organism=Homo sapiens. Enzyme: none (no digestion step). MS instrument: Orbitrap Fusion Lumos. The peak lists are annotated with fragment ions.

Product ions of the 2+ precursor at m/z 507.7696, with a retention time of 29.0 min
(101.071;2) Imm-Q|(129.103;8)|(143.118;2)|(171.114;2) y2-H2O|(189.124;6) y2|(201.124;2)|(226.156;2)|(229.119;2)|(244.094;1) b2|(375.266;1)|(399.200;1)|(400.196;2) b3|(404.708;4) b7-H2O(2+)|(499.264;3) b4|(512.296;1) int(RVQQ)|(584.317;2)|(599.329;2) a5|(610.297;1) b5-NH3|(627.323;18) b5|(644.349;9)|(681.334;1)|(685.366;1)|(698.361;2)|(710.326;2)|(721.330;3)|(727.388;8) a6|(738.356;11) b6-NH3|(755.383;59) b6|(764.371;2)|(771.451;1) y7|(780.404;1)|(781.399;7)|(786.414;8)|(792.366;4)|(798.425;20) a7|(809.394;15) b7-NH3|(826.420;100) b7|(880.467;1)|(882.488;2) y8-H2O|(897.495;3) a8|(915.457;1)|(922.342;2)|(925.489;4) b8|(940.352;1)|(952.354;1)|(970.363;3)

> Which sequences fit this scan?
NERVQQAVA, confident, 99%